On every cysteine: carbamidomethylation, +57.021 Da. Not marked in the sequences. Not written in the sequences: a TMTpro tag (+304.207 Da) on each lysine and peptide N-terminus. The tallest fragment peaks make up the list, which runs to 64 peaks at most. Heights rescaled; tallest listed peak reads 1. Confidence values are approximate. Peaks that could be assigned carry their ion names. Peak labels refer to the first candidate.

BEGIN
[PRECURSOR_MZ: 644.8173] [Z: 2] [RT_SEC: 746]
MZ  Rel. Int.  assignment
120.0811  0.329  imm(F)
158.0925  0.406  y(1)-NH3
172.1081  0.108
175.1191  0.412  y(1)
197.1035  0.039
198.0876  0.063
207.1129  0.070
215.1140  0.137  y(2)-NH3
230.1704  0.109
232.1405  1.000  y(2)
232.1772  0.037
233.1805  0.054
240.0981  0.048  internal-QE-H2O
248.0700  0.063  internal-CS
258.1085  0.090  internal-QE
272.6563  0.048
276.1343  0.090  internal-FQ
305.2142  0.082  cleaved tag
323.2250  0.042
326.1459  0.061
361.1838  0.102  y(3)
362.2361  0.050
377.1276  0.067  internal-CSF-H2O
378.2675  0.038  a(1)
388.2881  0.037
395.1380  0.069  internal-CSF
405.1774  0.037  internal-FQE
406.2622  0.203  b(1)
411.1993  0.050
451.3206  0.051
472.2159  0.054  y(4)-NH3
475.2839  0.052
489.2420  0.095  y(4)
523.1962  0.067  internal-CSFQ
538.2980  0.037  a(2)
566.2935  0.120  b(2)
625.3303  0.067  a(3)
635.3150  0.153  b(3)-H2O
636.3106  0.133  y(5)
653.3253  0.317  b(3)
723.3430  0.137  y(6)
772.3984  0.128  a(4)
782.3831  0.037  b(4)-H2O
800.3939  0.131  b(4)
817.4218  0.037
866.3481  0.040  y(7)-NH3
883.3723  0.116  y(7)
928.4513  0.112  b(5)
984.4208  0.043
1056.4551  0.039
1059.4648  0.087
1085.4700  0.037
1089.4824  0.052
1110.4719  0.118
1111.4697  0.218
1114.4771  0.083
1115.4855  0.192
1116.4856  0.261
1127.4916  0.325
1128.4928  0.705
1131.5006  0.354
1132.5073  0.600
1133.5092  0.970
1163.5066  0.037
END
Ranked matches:
1. TCSFQEGR (confidence 0.99)
Molecular formula: C47[13C]7H86N14[15N]2O18S
Monoisotopic mass: 1287.6202 Da
Precursor mass error: -0.1 ppm
Intensity explained: 49%
Cleavages seen: 7 of 7
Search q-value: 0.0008
Precursor neutral mass: 1287.620 Da

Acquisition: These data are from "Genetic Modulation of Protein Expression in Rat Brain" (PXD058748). Organism: Rattus norvegicus. Sample details: material: whole brain. Digestion protease: trypsin. Precursors were fragmented using HCD; instrument: Orbitrap Fusion.